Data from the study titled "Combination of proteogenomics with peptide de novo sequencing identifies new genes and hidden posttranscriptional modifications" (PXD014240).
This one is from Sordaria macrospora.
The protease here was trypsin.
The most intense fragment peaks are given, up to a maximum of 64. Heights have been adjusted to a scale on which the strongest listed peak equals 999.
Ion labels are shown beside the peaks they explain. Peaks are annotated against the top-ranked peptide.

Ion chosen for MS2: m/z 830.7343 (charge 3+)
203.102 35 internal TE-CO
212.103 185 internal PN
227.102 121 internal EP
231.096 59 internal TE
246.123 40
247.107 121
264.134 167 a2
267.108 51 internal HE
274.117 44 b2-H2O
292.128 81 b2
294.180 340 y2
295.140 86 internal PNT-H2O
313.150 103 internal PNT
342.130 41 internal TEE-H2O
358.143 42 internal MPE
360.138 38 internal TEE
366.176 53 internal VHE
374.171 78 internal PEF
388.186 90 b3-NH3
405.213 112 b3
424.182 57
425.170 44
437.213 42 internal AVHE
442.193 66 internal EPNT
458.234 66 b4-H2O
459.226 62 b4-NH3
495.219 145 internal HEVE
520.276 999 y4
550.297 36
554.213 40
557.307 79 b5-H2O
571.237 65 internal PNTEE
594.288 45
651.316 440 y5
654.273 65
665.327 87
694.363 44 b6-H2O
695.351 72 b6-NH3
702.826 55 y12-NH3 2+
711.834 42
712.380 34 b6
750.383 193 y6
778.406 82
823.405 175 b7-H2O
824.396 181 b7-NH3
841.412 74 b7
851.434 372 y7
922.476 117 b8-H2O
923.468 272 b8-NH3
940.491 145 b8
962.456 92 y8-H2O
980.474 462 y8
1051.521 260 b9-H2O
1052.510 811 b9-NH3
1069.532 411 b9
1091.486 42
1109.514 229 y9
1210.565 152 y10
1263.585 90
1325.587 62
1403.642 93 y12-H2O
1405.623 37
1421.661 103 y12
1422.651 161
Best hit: QYLAVHEVEPNTEETVMPEFK 0.99
Mods: none; Elemental formula: C111H168N26O37S; Calculated monoisotopic mass: 2489.1784 Da; Precursor mass error: +1.1 ppm; Intensity explained: 88%; Order not shown by the fragments: Q1-Y2, A4-H6, P10-N11, P18-E19, F20-K21